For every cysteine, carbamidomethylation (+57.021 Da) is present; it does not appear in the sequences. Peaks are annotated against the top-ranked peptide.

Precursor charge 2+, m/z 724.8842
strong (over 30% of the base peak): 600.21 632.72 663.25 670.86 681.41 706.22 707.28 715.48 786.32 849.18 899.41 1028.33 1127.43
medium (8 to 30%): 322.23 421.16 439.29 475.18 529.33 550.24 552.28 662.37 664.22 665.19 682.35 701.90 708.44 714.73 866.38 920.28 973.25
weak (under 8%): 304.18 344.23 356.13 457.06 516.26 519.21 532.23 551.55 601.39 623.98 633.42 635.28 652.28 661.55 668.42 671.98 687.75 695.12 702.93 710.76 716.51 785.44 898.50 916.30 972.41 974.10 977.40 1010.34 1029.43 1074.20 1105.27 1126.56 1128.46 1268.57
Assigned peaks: {"y2+ +YR[+6.0201]": 344.23, "y4+ +GQ": 529.33, "y5+ +A": 600.21, "y7+ +AD": 786.32, "y8+ +L": 899.41, "y9+ +E": 1028.33, "y10+ +V": 1127.43, "y11++ +H": 632.72, "y12++ +A": 668.42, "b3+ +IAH": 322.23, "b4+ +V": 421.16, "b5+ +E": 550.24, "b6+ +L": 663.25, "b8+ +AD": 849.18, "b9+ +A": 920.28, "b10+ +G": 977.40, "b12+ +QY": 1268.57, "y9-H2O+": 1010.34, "b3-H2O+": 304.18, "b5-H2O+": 532.23, "y5+ iso1": 601.39, "b6+ iso1": 664.22, "y9+ iso1": 1029.43, "y10+ iso1": 1128.46}
Best hit: IAHVELADAGQYR[+6.0201], firm
Formula: C57[13C]6H99N19O20 | Error: +1.6 ppm | Matched intensity: 51% | Observed mass: 1447.754 Da | Residues the ladder does not order: A7-D8

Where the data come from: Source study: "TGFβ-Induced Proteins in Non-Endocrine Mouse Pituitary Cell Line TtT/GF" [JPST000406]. Organism(s): Mus musculus. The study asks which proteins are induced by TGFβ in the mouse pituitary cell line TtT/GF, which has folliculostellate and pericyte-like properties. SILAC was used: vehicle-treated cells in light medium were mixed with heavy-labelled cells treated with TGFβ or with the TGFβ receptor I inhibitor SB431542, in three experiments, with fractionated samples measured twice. Experimental condition: strain: TtT/GF; material: cultured cells; silac mix: vehicle (light) and TGFβ (heavy); fraction: fraction 8. Cleavage enzyme: trypsin. Mass spectrometer used: LTQ Orbitrap. Low-resolution MS/MS; allow 0.5 m/z on fragment masses.